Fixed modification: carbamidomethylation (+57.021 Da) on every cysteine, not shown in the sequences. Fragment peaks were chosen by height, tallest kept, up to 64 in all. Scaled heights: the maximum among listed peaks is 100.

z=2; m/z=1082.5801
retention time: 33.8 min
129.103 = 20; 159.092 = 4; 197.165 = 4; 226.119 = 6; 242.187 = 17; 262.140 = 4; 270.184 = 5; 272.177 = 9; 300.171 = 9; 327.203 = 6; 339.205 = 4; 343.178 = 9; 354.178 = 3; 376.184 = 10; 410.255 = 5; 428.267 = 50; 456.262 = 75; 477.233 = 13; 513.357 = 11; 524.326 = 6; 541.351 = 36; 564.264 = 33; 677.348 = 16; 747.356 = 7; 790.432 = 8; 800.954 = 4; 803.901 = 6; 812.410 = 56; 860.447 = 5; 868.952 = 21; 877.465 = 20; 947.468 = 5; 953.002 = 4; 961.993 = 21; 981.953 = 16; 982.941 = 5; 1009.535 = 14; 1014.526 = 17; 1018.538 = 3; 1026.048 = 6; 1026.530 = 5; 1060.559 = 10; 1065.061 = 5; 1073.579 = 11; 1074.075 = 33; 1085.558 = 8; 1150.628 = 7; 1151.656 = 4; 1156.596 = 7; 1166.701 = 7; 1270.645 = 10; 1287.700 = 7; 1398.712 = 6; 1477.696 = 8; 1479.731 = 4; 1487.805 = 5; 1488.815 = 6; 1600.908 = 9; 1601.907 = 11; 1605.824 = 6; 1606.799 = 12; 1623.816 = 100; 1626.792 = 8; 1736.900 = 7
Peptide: IKWLPQQNAAHSLLSTNDK (confident, 99%)
Molecular formula: C96H154N28O29; Calculated monoisotopic mass: 2163.1437 Da; Cleavages seen: 17 of 18; Protein match: Serine/threonine-protein phosphatase 2A 55 kDa regulatory subunit B gamma isoform (PPP2R2C, Q9Y2T4); Protein's organism: Homo sapiens
Annotation:
1623.816 y15
812.410 y15++
428.267 b3
541.351 b4
564.264 y5
1074.075 parent-NH3++
868.952 y16++
961.993 y17++
129.103 y1-H2O
877.465 y8
242.187 b2
1014.526 y9
677.348 y6
1009.535 b18++
477.233 y4
1606.799 y15-NH3
1073.579 parent-H2O++
513.357 a4
1601.907 b14 isotope
376.184 y3
1270.645 y12
300.171 int(WL)
1600.908 b14
272.177 int(WL-CO)
1085.558 y10
790.432 y7
1287.700 b11
1736.900 y16
1156.596 y11
1488.815 b13 isotope
803.901 y15-NH3++
226.119 int(PQ)
1026.048 y18++
524.326 b4-NH3
1398.712 y13
410.255 b3-H2O
1487.805 b13
860.447 y8-NH3
339.205 int(LPQ)
159.092 immonium W
262.140 y2
800.954 b14++
354.178 int(PQQ)

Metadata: The analysed material came from Homo sapiens. Proteins were subjected to digestion with trypsin. Precursor fragmentation: HCD.